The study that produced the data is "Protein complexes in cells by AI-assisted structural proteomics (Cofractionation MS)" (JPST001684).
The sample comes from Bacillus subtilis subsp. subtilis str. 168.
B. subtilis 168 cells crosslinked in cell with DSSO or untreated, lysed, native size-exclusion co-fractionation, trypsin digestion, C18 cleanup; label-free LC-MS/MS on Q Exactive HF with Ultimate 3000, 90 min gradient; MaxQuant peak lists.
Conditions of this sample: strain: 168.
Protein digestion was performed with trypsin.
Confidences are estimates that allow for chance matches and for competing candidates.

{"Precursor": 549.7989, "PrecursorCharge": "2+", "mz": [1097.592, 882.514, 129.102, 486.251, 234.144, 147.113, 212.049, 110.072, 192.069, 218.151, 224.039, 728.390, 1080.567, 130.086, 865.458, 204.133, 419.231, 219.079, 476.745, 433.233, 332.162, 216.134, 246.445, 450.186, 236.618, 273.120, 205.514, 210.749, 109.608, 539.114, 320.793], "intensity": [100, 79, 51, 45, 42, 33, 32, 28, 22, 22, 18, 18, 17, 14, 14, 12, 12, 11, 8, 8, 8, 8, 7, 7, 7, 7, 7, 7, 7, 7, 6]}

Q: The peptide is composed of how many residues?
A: Residue count: 9.

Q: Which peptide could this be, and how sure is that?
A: TDLREIHSK [98%]

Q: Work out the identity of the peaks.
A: 147.113 = y1; 234.144 = y2; 882.514 = y7; 728.390 = b6; 865.458 = b7; 433.233 = b7 2+; 476.745 = b8 2+; 129.102 = y1-H2O; 130.086 = y1-NH3; 216.134 = y2-H2O; 110.072 = Imm-H

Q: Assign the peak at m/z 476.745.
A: Ion b8 2+ is the peak at m/z 476.745: the first 8 residues (TDLREIHS), charge 2+.

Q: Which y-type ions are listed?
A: y1, y2 and y7.

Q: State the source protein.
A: Ribonuclease J2 (rnjB, O31760), residues 117 to 125.

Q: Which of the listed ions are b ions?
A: b6, b7 and b8.